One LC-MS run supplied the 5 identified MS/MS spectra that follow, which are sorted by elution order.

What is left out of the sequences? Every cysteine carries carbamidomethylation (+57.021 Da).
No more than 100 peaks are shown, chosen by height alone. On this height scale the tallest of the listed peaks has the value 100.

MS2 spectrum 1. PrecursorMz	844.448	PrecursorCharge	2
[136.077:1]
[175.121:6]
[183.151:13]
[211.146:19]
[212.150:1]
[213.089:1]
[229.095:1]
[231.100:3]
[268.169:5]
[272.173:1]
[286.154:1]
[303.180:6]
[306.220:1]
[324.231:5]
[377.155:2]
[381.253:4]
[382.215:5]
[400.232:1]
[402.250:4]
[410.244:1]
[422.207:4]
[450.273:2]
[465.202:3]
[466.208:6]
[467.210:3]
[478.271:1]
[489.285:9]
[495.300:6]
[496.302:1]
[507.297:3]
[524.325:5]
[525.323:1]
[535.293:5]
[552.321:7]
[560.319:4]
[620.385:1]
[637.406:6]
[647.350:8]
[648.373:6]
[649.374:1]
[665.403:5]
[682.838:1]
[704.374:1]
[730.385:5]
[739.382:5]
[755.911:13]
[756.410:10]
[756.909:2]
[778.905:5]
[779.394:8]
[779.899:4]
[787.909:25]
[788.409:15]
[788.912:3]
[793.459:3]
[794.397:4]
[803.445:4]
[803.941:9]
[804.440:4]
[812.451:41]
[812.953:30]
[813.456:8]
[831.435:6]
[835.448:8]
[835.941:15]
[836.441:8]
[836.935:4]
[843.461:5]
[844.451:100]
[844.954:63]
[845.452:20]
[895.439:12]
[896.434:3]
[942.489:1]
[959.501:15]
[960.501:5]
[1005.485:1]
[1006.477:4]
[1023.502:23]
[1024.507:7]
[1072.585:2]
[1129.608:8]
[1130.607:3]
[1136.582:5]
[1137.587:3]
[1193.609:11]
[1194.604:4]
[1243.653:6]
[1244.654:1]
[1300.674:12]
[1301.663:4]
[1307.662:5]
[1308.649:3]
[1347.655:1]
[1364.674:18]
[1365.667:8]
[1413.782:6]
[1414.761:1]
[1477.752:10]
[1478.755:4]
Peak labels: 175.121 [y(1) +R], 303.180 [y(2) +Q], 402.250 [y(3) +V], 489.285 [y(4) +S], 560.319 [y(5) +A], 647.350 [y(6) +S], 794.397 [y(7) +M[Oxidation]], 895.439 [y(8) +T], 1023.502 [y(9) +Q], 1136.582 [y(10) +I], 1193.609 [y(11) +G], 1307.662 [y(12) +N], 1364.674 [y(13) +G], 682.838 [y(13)^2], 1477.752 [y(14) +L], 739.382 [y(14)^2], 787.909 [y(15)^2 +P], 211.146 [b(2) +LP], 324.231 [b(3) +L], 381.253 [b(4) +G], 495.300 [b(5) +N], 552.321 [b(6) +G], 665.403 [b(7) +I], 793.459 [b(8) +Q], 286.154 [y(2)-NH3], 831.435 [y(8)-CH4SO], 959.501 [y(9)-CH4SO], 1005.485 [y(9)-H2O], 1006.477 [y(9)-NH3], 1072.585 [y(10)-CH4SO], 1129.608 [y(11)-CH4SO], 1243.653 [y(12)-CH4SO], 1300.674 [y(13)-CH4SO], 1347.655 [y(13)-NH3], 730.385 [y(14)-H2O^2], 755.911 [y(15)-CH4SO^2], 778.905 [y(15)-H2O^2], 779.394 [y(15)-NH3^2], 306.220 [b(3)-H2O], 478.271 [b(5)-NH3], 535.293 [b(6)-NH3], 648.373 [b(7)-NH3], 183.151 [a(2)], 524.325 [a(6)], 637.406 [a(7)], 812.451 [precursor-CH4SO^2], 835.448 [precursor-H2O^2], 835.941 [precursor-NH3^2], 844.451 [precursor^2], 229.095 [internal GNG], 268.169 [internal PLG], 377.155 [internal QTM[Oxidation]], 382.215 [internal PLGN], 212.150 [b(2) isotope], 496.302 [b(5) isotope], 649.374 [b(7)-NH3 isotope], 756.410 [y(15)-CH4SO^2 isotope], 756.909 [y(15)-CH4SO^2 2nd isotope], 779.899 [y(15)-NH3^2 isotope], 788.409 [y(15)^2 isotope], 788.912 [y(15)^2 2nd isotope], 812.953 [precursor-CH4SO^2 isotope], 813.456 [precursor-CH4SO^2 2nd isotope], 836.441 [precursor-NH3^2 isotope], 844.954 [precursor^2 isotope], 845.452 [precursor^2 2nd isotope], 960.501 [y(9)-CH4SO isotope], 1024.507 [y(9) isotope], 1130.607 [y(11)-CH4SO isotope], 1137.587 [y(10) isotope], 1194.604 [y(11) isotope], 1244.654 [y(12)-CH4SO isotope], 1365.667 [y(13) isotope], 1478.755 [y(14) isotope]
Leading candidate: LPLGNGIQTM[Oxidation]SASVQR
Certainty: firm
Intensity explained: 90%
Bonds covered: 15 of 15
Residues whose order the peaks leave open: none

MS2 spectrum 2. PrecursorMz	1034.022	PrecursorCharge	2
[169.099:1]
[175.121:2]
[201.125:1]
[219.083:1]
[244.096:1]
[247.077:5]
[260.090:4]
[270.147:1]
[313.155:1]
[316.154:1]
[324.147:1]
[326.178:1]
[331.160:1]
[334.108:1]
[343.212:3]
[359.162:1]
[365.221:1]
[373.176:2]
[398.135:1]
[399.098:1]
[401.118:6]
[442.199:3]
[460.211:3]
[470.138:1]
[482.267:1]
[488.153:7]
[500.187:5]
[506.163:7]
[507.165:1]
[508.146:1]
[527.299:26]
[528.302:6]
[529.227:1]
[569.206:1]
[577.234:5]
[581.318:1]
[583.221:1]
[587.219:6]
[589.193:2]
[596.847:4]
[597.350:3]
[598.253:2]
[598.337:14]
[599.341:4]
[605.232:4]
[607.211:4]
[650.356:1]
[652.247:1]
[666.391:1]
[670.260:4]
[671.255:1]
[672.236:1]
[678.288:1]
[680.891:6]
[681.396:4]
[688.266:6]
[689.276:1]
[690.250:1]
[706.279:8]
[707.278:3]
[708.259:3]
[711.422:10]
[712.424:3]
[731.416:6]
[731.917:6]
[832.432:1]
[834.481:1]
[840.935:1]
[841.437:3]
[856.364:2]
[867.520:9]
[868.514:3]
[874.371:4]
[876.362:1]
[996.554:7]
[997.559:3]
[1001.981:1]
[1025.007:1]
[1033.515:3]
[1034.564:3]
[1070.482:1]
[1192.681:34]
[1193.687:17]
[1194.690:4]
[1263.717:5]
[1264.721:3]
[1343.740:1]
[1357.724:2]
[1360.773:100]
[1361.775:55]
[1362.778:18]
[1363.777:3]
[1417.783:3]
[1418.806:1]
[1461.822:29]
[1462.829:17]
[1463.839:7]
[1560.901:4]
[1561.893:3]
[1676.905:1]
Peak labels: 175.121 [y(1) +R], 343.212 [y(3) +PA], 527.299 [y(5) +PS], 598.337 [y(6) +A], 711.422 [y(7) +L], 867.520 [y(9) +GV], 996.554 [y(10) +E], 1192.681 [y(12) +PV], 596.847 [y(12)^2], 1263.717 [y(13) +A], 1360.773 [y(14) +P], 680.891 [y(14)^2], 1461.822 [y(15) +T], 731.416 [y(15)^2], 1560.901 [y(16) +V], 1343.740 [y(14)-NH3], 169.099 [internal PA], 201.125 [internal VT], 260.090 [internal SGD], 270.147 [internal TPA], 316.154 [internal DVT], 359.162 [internal SGDV], 365.221 [internal PAPV], 373.176 [internal GDVT], 482.267 [internal PVEGV], 528.302 [y(5) isotope], 597.350 [y(12)^2 isotope], 599.341 [y(6) isotope], 681.396 [y(14)^2 isotope], 712.424 [y(7) isotope], 731.917 [y(15)^2 isotope], 997.559 [y(10) isotope], 1193.687 [y(12) isotope], 1194.690 [y(12) 2nd isotope], 1264.721 [y(13) isotope], 1361.775 [y(14) isotope], 1362.778 [y(14) 2nd isotope], 1363.777 [y(14) 3rd isotope], 1462.829 [y(15) isotope], 1463.839 [y(15) 2nd isotope], 1561.893 [y(16) isotope]
Leading candidate: SCSGDVTPAPVEGVLAPSPAR
Certainty: firm
Intensity explained: 75%
Bonds covered: 12 of 20
Residues whose order the peaks leave open: S1-D5, P10-V11, G13-V14, P17-S18, P19-A20

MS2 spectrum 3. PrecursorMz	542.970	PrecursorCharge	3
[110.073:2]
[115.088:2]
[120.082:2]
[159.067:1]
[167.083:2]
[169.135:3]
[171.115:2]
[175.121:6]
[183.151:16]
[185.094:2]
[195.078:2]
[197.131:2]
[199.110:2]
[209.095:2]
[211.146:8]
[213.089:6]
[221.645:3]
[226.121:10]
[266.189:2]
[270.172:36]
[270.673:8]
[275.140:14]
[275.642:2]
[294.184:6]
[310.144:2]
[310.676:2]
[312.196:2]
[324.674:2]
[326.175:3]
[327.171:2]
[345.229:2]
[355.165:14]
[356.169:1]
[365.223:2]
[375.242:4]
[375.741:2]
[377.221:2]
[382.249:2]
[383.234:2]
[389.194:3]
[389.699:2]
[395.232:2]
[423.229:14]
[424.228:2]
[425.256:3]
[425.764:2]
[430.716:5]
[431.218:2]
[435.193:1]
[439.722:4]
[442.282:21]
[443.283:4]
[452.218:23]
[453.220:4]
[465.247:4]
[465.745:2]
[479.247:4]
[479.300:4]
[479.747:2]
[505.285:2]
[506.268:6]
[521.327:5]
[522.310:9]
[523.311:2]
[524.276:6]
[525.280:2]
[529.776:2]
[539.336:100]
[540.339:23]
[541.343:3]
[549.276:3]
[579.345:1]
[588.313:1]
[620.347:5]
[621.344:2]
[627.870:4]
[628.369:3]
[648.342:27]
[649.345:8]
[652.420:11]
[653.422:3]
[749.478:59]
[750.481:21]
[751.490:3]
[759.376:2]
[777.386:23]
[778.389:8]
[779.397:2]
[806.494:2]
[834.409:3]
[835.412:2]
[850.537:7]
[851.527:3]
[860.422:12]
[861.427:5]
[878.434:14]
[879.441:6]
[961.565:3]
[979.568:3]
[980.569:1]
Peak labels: 175.121 [y(1) +R], 345.229 [y(3) +GL], 442.282 [y(4) +P], 221.645 [y(4)^2], 539.336 [y(5) +P], 270.172 [y(5)^2], 652.420 [y(6) +L], 749.478 [y(7) +P], 375.242 [y(7)^2], 425.764 [y(8)^2 +T], 979.568 [y(9) +E], 226.121 [b(2) +PQ], 355.165 [b(3) +E], 452.218 [b(4) +P], 549.276 [b(5) +P], 648.342 [b(6) +V], 777.386 [b(7) +E], 878.434 [b(8) +T], 425.256 [y(4)-NH3], 522.310 [y(5)-NH3], 961.565 [y(9)-H2O], 579.345 [y(11)-H2O^2], 627.870 [y(12)-H2O^2], 209.095 [b(2)-NH3], 435.193 [b(4)-NH3], 759.376 [b(7)-H2O], 860.422 [b(8)-H2O], 327.171 [a(3)], 620.347 [a(6)], 169.135 [internal PV-CO], 171.115 [internal GL], 183.151 [internal PL-CO], 197.131 [internal PV], 199.110 [internal TP], 211.146 [internal PL], 294.184 [internal PPV], 312.196 [internal TPL], 326.175 [internal PVE], 365.223 [internal LPPG], 423.229 [internal EPPV], 524.276 [internal PPVET], 270.673 [y(5)^2 isotope], 356.169 [b(3) isotope], 375.741 [y(7)^2 isotope], 424.228 [internal EPPV isotope], 443.283 [y(4) isotope], 453.220 [b(4) isotope], 523.311 [y(5)-NH3 isotope], 525.280 [internal PPVET isotope], 540.339 [y(5) isotope], 541.343 [y(5) 2nd isotope], 628.369 [y(12)-H2O^2 isotope], 649.345 [b(6) isotope], 653.422 [y(6) isotope], 750.481 [y(7) isotope], 751.490 [y(7) 2nd isotope], 778.389 [b(7) isotope], 779.397 [b(7) 2nd isotope], 861.427 [b(8)-H2O isotope], 879.441 [b(8) isotope], 980.569 [y(9) isotope]
Leading candidate: PQEPPVETPLPPGLR
Certainty: firm
Intensity explained: 84%
Bonds covered: 12 of 14
Residues whose order the peaks leave open: P1-Q2, G13-L14

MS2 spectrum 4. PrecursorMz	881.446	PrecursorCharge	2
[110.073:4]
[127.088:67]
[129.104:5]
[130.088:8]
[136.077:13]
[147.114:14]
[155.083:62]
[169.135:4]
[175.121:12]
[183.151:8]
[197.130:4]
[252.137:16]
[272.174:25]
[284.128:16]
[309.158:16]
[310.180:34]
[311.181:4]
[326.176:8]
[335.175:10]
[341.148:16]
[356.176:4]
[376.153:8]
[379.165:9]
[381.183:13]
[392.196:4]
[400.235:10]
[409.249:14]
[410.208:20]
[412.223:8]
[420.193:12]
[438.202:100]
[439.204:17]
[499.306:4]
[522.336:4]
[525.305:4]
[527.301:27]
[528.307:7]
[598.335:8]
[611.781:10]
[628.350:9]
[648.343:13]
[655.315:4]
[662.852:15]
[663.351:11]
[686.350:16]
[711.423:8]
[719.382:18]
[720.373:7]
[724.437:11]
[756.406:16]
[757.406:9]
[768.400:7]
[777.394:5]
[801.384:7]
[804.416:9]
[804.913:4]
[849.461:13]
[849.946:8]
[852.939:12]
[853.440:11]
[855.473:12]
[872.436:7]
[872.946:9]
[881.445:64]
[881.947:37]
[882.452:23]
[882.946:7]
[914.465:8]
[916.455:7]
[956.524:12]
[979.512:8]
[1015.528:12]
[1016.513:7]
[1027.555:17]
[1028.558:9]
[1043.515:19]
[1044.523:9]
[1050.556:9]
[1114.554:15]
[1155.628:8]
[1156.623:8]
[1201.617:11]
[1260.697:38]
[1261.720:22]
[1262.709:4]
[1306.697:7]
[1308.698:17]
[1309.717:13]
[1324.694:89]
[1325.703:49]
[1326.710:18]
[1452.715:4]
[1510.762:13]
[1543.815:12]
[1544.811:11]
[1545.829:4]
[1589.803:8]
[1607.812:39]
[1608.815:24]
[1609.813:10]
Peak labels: 147.114 [y(1) +K], 310.180 [y(2) +Y], 409.249 [y(3) +V], 522.336 [y(4) +L], 724.437 [y(6) +TT], 1043.515 [y(9) +GM[Oxidation]D], 1114.554 [y(10) +A], 1324.694 [y(12) +PL], 662.852 [y(12)^2], 1510.762 [y(14) +GE], 1607.812 [y(15) +P], 804.416 [y(15)^2], 852.939 [y(16)^2 +P], 155.083 [b(2) +GP], 252.137 [b(3) +P], 309.158 [b(4) +G], 438.202 [b(5) +E], 648.343 [b(7) +PL], 719.382 [b(8) +A], 1452.715 [b(15)], 129.104 [y(1)-H2O], 130.088 [y(1)-NH3], 1050.556 [y(10)-CH4SO], 1260.697 [y(12)-CH4SO], 1306.697 [y(12)-H2O], 1543.815 [y(15)-CH4SO], 1589.803 [y(15)-H2O], 420.193 [b(5)-H2O], 127.088 [a(2)], 410.208 [a(5)], 872.436 [precursor-H2O^2], 872.946 [precursor-NH3^2], 881.445 [precursor^2], 284.128 [internal PGE], 381.183 [internal PPGE], 136.077 [imm(Y)], 311.181 [y(2) isotope], 439.204 [b(5) isotope], 663.351 [y(12)^2 isotope], 804.913 [y(15)^2 isotope], 853.440 [y(16)^2 isotope], 881.947 [precursor^2 isotope], 882.452 [precursor^2 2nd isotope], 882.946 [precursor^2 3rd isotope], 1044.523 [y(9) isotope], 1325.703 [y(12) isotope], 1326.710 [y(12) 2nd isotope], 1544.811 [y(15)-CH4SO isotope], 1608.815 [y(15) isotope], 1609.813 [y(15) 2nd isotope]
Leading candidate: GPPGEPLAGM[Oxidation]DTTLVYK
Certainty: firm
Intensity explained: 69%
Bonds covered: 12 of 16
Residues whose order the peaks leave open: P6-L7, G9-D11

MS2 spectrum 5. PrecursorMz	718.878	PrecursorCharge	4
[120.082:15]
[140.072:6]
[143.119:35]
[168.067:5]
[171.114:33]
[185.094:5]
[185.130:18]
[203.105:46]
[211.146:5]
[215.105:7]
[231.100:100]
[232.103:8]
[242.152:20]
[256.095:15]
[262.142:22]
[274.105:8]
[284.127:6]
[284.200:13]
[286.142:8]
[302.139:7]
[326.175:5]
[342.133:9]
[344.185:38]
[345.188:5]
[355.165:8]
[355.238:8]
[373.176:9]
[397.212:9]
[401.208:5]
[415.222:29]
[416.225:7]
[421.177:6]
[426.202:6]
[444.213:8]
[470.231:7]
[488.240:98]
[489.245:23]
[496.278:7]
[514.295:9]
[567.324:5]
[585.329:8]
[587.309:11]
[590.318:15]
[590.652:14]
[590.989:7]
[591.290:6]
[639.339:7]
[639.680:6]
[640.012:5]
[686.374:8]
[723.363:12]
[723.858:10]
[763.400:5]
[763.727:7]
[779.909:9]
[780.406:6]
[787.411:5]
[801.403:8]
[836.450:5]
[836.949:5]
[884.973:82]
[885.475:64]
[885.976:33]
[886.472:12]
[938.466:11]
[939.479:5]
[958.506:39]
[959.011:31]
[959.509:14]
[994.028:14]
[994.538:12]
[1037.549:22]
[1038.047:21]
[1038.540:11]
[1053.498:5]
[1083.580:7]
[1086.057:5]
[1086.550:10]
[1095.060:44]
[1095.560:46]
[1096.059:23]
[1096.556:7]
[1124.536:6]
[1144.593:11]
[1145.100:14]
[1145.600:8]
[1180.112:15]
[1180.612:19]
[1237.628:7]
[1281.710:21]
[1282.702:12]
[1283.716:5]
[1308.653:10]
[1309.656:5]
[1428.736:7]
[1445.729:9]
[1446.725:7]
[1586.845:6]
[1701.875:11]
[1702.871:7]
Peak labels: 262.142 [y(2) +DK], 488.240 [y(4) +PE], 587.309 [y(5) +V], 686.374 [y(6) +V], 801.403 [y(7) +D], 401.208 [y(7)^2], 938.466 [y(8) +H], 1053.498 [y(9) +D], 1124.536 [y(10) +A], 1237.628 [y(11) +L], 1308.653 [y(12) +A], 1445.729 [y(13) +H], 723.363 [y(13)^2], 779.909 [y(14)^2 +L], 836.450 [y(15)^2 +L], 884.973 [y(16)^2 +P], 590.318 [y(16)^3], 958.506 [y(17)^2 +F], 639.339 [y(17)^3], 994.028 [y(18)^2 +A], 1037.549 [y(19)^2 +S], 1095.060 [y(20)^2 +D], 1144.593 [y(21)^2 +V], 763.400 [y(21)^3], 1180.112 [y(22)^2 +A], 231.100 [b(2) +TE], 344.185 [b(3) +I], 415.222 [b(4) +A], 514.295 [b(5) +V], 585.329 [b(6) +A], 373.176 [y(3)-H2O], 470.231 [y(4)-H2O], 1086.057 [y(20)-H2O^2], 326.175 [b(3)-H2O], 397.212 [b(4)-H2O], 496.278 [b(5)-H2O], 567.324 [b(6)-H2O], 1086.550 [b(11)-H2O], 203.105 [a(2)], 143.119 [internal AV-CO], 171.114 [internal AV], 185.130 [internal IA], 211.146 [internal PL], 215.105 [internal VD], 242.152 [internal AVA], 256.095 [internal DSA-H2O], 274.105 [internal DSA], 284.127 [internal VDS-H2O], 284.200 [internal IAV], 286.142 [internal AVD], 302.139 [internal VDS], 342.133 [internal PED], 355.238 [internal IAVA], 421.177 [internal DSAF], 120.082 [imm(F)], 232.103 [b(2) isotope], 345.188 [b(3) isotope], 416.225 [b(4) isotope], 489.245 [y(4) isotope], 590.652 [y(16)^3 isotope], 590.989 [y(16)^3 2nd isotope], 639.680 [y(17)^3 isotope], 640.012 [y(17)^3 2nd isotope], 723.858 [y(13)^2 isotope], 780.406 [y(14)^2 isotope], 836.949 [y(15)^2 isotope], 885.475 [y(16)^2 isotope], 885.976 [y(16)^2 2nd isotope], 886.472 [y(16)^2 3rd isotope], 959.011 [y(17)^2 isotope], 959.509 [y(17)^2 2nd isotope], 994.538 [y(18)^2 isotope], 1038.047 [y(19)^2 isotope], 1038.540 [y(19)^2 2nd isotope], 1095.560 [y(20)^2 isotope], 1096.059 [y(20)^2 2nd isotope], 1096.556 [y(20)^2 3rd isotope], 1145.100 [y(21)^2 isotope], 1145.600 [y(21)^2 2nd isotope], 1180.612 [y(22)^2 isotope], 1309.656 [y(12) isotope], 1446.725 [y(13) isotope]
Leading candidate: TEIAVAVDSAFPLLHALADHDVVPEDK
Certainty: firm
Intensity explained: 91%
Bonds covered: 23 of 26
Residues whose order the peaks leave open: T1-E2, P24-E25, D26-K27

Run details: The sample material stems from Homo sapiens. Proteolysis: trypsin. The spectra were recorded with HCD fragmentation.